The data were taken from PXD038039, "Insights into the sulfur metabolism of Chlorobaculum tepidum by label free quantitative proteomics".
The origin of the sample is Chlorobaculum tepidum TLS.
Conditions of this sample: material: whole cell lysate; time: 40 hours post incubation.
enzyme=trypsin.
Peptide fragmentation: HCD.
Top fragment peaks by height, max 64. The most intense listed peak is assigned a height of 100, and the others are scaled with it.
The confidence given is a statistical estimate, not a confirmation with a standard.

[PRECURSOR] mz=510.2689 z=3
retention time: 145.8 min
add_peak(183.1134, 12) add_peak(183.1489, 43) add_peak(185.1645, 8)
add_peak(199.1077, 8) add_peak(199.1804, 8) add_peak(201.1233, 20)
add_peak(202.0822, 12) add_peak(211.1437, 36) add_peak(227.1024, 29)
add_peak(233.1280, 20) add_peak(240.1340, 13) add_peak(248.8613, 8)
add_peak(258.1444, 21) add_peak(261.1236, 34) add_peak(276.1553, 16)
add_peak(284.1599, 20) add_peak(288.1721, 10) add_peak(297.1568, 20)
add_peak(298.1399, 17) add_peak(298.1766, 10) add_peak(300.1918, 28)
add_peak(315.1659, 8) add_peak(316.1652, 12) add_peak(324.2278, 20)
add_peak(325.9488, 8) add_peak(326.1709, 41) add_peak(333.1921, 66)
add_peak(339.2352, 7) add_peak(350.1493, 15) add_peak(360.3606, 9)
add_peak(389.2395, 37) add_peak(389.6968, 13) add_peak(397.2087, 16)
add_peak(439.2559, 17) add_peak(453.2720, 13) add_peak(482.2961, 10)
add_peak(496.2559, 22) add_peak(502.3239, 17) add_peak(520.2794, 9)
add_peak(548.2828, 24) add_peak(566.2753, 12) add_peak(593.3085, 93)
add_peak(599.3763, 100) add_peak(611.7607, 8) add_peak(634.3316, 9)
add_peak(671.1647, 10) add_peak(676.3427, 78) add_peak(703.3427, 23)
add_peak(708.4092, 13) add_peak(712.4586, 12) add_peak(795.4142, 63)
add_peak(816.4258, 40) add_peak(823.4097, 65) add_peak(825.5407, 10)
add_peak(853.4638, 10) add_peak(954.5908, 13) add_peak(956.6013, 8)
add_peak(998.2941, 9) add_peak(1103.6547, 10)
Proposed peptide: YRVEQFLPYWK
Certainty: near certain, 99%
Competing matches: nothing close
Molecular formula: C76H105N17O17
Theoretical neutral mass: 1527.7874 Da
Intensity explained: 34%
Bond coverage: 6 of 10
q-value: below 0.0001
Protein: Glycosyl transferase (CT0219, Q8KFV2)
Species: Chlorobaculum tepidum
Measured neutral mass: 1527.785 Da
Stretches of unproven order: Y1-E4, W10-K11
Interpreted peaks:
333.1921: y2
496.2559: y3
593.3085: y4
297.1568: y4++
853.4638: y6
548.2828: b4
676.3427: b5
823.4097: b6
316.1652: y2-NH3
795.4142: a6
Probable second peptide in the scan: ISNMKELLPILEK (3+), giving b2 201.1233, y2 276.1553, b3 315.1659, y3 389.2395, y4 502.3239, y5 599.3763, b6 703.3427, y6 712.4586, b7 816.4258, y7 825.5407, y8 954.5908